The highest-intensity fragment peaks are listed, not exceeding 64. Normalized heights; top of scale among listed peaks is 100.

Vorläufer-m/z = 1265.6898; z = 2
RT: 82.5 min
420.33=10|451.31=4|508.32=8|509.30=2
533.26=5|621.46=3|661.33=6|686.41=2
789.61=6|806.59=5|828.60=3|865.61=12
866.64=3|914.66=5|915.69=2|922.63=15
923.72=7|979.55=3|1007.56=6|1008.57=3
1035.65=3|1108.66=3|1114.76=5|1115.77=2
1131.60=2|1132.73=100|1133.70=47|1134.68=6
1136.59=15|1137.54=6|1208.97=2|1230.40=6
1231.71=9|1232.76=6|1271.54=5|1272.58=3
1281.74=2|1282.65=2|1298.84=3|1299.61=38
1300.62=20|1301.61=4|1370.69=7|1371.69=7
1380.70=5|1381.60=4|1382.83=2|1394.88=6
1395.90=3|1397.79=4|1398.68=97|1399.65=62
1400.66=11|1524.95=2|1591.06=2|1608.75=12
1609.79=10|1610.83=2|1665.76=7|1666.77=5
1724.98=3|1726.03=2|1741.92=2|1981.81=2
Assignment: (+304.21)-DIQQW(+31.99)EYVPLGPFLGK(+304.21)
How sure: probable
Molecular formula: C105[13C]14H180N26[15N]2O32 | Monoisotopic mass: 2529.3729 Da | Share of listed intensity explained: 87% | Backbone bonds with an ion: 14 of 15 | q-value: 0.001 | Source protein: Fumarylacetoacetase (Fah, P25093) | Residues: 238-253 | Observed mass: 2529.365 Da | Order taken from the database: P12-F13
Annotation:
| m/z | ion |
|---|---|
| 420.33 | b1 |
| 451.31 | y1 |
| 508.32 | y2 |
| 509.30 | y2 M+1 |
| 533.26 | b2 |
| 621.46 | y3 |
| 661.33 | b3 |
| 789.61 | b4 |
| 865.61 | y5 |
| 866.64 | y5 M+1 |
| 922.63 | y6 |
| 923.72 | y6 M+1 |
| 979.55 | a5 |
| 1007.56 | b5 |
| 1008.57 | b5 M+1 |
| 1035.65 | y7 |
| 1108.66 | a6 |
| 1114.76 | y8-H2O |
| 1132.73 | y8 |
| 1133.70 | y8 M+1 |
| 1136.59 | b6 |
| 1137.54 | b6 M+1 |
| 1231.71 | y9 |
| 1232.76 | y9 M+1 |
| 1271.54 | a7 |
| 1281.74 | b7-H2O |
| 1299.61 | b7 |
| 1300.62 | b7 M+1 |
| 1370.69 | a8 |
| 1380.70 | b8-H2O |
| 1394.88 | y10 |
| 1395.90 | y10 M+1 |
| 1398.68 | b8 |
| 1399.65 | b8 M+1 |
| 1608.75 | b10 |
| 1609.79 | b10 M+1 |
| 1665.76 | b11 |
| 1666.77 | b11 M+1 |
| 1724.98 | y12-NH3 |
| 1726.03 | y12-NH3 M+1 |
| 1741.92 | y12 |

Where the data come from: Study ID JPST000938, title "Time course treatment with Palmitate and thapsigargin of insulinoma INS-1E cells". Biological source: Rattus rattus. Sample details: material: INS-1E insulinoma cells; strain: INS-1E. The digesting enzyme was trypsin. Note that the data were acquired on LTQ Orbitrap Velos with CID fragmentation. Fragments were measured at unit resolution, so match them within 0.5 m/z.